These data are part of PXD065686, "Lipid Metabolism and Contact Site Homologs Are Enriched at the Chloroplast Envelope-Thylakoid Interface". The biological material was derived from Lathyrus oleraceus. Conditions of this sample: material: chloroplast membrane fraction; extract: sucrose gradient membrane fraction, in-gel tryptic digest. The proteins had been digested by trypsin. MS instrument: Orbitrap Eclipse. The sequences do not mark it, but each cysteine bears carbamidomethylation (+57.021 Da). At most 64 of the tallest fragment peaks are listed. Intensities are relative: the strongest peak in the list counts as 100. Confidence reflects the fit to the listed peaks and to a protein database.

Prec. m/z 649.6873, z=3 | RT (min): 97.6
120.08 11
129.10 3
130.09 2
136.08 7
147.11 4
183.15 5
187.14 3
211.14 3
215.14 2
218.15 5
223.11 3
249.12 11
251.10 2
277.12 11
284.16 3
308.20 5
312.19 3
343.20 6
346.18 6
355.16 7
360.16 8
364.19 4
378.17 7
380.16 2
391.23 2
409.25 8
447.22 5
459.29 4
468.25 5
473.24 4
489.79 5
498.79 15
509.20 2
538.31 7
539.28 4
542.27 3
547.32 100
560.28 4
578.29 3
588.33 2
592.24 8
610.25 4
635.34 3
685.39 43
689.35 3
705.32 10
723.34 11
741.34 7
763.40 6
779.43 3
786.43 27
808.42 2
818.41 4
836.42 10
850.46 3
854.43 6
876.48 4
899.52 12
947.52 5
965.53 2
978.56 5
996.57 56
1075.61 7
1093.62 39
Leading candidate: FETLSYLPPLTPEQLAK (0.99)
Modified residues: none | Chemical formula: C92H143N19O27 | Matched intensity: 86% | Backbone bonds with an ion: 12 of 16 | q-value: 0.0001 | Protein: Ribulose bisphosphate carboxylase small subunit, chloroplastic (RBCS, A0A9D5BGR9) | Protein positions: 69-85 | Measured neutral mass: 1946.040 Da | Order taken from the database: F1-E2, L4-Y6, Q14-L15
Interpreted peaks:
| m/z | ion |
|---|---|
| 120.08 | imm. F |
| 129.10 | y1-H2O |
| 130.09 | y1-NH3 |
| 136.08 | imm. Y |
| 147.11 | y1 |
| 183.15 | LP-CO internal |
| 187.14 | TL-CO internal |
| 211.14 | LP internal |
| 215.14 | TL internal |
| 218.15 | y2 |
| 223.11 | SY-CO internal |
| 249.12 | a2 |
| 251.10 | SY internal |
| 277.12 | b2 |
| 308.20 | LPP internal |
| 312.19 | PLT internal |
| 343.20 | y6^2 |
| 346.18 | LSY-H2O internal |
| 355.16 | PEQ internal |
| 360.16 | b3-H2O |
| 364.19 | LSY internal |
| 378.17 | b3 |
| 409.25 | PPLT internal |
| 459.29 | y4 |
| 468.25 | PEQL internal |
| 473.24 | b4-H2O |
| 489.79 | y9-H2O^2 |
| 498.79 | y9^2 |
| 538.31 | y10-H2O^2 |
| 539.28 | PEQLA internal |
| 547.32 | y10^2 |
| 588.33 | y5 |
| 635.34 | PPLTPE internal |
| 685.39 | y6 |
| 723.34 | b6-H2O |
| 741.34 | b6 |
| 786.43 | y7 |
| 836.42 | b7-H2O |
| 854.43 | b7 |
| 899.52 | y8 |
| 978.56 | y9-H2O |
| 996.57 | y9 |
| 1075.61 | y10-H2O |
| 1093.62 | y10 |